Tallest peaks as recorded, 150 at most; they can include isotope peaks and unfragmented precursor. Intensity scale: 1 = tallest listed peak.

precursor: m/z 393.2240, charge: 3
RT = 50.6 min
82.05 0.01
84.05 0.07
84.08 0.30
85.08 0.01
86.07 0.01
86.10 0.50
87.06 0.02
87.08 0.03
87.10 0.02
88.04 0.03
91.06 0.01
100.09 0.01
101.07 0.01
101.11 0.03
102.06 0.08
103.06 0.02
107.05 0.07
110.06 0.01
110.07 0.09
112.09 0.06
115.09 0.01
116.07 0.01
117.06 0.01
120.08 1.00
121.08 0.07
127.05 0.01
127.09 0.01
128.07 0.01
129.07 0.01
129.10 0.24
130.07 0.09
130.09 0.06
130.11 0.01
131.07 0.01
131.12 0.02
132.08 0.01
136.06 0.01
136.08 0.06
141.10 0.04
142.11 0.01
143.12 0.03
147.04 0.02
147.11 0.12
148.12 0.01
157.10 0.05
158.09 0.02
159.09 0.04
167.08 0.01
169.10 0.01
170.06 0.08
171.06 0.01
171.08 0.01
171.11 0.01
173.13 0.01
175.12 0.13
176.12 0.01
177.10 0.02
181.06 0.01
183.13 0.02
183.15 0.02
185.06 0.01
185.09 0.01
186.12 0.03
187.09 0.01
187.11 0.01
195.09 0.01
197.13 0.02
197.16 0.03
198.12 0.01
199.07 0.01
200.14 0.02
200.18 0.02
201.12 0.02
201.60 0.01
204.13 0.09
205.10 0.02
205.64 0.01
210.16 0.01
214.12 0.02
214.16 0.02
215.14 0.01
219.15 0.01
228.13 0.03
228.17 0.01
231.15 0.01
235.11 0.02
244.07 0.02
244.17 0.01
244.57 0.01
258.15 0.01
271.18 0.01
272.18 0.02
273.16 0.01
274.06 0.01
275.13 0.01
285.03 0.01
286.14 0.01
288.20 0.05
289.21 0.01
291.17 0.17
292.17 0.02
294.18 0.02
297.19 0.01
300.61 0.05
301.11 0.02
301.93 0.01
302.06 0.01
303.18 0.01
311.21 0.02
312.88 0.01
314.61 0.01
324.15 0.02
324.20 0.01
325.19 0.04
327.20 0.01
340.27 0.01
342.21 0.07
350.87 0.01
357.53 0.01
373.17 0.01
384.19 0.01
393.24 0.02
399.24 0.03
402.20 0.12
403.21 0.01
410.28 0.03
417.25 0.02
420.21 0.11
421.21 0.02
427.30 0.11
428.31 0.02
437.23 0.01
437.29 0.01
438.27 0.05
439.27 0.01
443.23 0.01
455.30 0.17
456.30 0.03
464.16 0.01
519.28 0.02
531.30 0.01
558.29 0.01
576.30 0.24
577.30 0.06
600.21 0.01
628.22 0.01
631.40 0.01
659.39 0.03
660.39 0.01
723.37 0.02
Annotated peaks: 147.11: y_1, 204.13: y_2, 291.17: y_3, 420.21: y_4, 519.28: y_5, 576.30: y_6, 723.37: y_7, 228.17: b_2, 342.21: b_3, 455.30: b_4, 659.39: b_6, 129.10: y_1-H2O, 130.09: y_1-NH3, 186.12: y_2-H2O, 187.11: y_2-NH3, 273.16: y_3-H2O, 402.20: y_4-H2O, 201.60: y_4-H2O(2+), 558.29: y_6-H2O, 210.16: b_2-H2O, 324.20: b_3-H2O, 325.19: b_3-NH3, 437.29: b_4-H2O, 438.27: b_4-NH3, 219.15: b_4-H2O(2+), 101.11: a_1, 200.18: a_2, 427.30: a_4, 631.40: a_6, 157.10: int GV, 177.10: int FG-CO, 200.14: int NI-CO, 205.10: int FG, 214.12: int VN, 228.13: int NI, 286.14: int GVE, 327.20: int VNI, 373.17: int GVES, 417.25: int IFGV, 84.05: imm. E-H2O, 84.08: imm. K-NH3, 86.10: imm. L/I, 87.06: imm. N, 102.06: imm. E, 120.08: imm. F, 85.08: imm. K-NH3 isotope, 87.10: imm. L/I isotope, 121.08: imm. F isotope, 130.11: y_1-H2O isotope, 148.12: y_1 isotope, 292.17: y_3 isotope, 403.21: y_4-H2O isotope, 421.21: y_4 isotope, 428.31: a_4 isotope, 439.27: b_4-NH3 isotope, 456.30: b_4 isotope, 577.30: y_6 isotope
Leading candidate: KVNIFGVESGK (prob. 99%)
Modified residues: none | Calculated mass: 1176.6503 Da | Precursor mass error: -0.1 ppm | Share of listed intensity explained: 70% | Bond coverage: 9 of 10 | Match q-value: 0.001 | From protein: Superkiller complex protein 8 (SKIC8, Q9GZS3) | Measured neutral mass: 1176.650 Da | Residues the ladder does not order: K1-V2

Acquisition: This one is from Homo sapiens. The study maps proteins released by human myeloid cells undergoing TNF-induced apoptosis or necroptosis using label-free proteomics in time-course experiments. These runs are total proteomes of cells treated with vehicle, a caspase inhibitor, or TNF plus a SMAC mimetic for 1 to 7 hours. enzyme=trypsin. MS/MS fragmentation: HCD.